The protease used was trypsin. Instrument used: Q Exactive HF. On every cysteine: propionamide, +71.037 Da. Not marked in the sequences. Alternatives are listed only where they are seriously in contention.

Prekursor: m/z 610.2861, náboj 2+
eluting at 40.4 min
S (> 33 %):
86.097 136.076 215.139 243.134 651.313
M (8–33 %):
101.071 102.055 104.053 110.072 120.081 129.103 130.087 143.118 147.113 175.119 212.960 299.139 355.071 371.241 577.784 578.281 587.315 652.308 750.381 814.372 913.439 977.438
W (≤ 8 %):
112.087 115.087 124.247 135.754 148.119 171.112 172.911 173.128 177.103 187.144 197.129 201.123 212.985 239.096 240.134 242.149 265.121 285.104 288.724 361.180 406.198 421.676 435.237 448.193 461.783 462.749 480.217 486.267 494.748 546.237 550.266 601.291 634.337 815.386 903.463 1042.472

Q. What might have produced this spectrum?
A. LEYYTDIM(ox)R
Confidence: 0.99

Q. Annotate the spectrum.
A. {"175.12": "y1", "435.24": "y3", "550.27": "y4", "651.31": "y5", "814.37": "y6", "977.44": "y7", "243.13": "b2", "406.20": "b3", "371.24": "y3-CH4SO", "486.27": "y4-CH4SO", "587.32": "y5-CH4SO", "750.38": "y6-CH4SO", "913.44": "y7-CH4SO", "480.22": "y7-H2O^2", "215.14": "a2", "86.10": "imm L/I", "102.06": "imm E", "104.05": "imm M", "112.09": "imm R-NH3", "136.08": "imm Y"}

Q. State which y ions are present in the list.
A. y1, y3, y4, y5, y6 and y7.

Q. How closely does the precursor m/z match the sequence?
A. The calculated m/z is 610.2868, so the error is -1.2 ppm.

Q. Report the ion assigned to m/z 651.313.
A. That peak, m/z 651.313, is y5: the last 5 residues (TDIMR), charge 1+.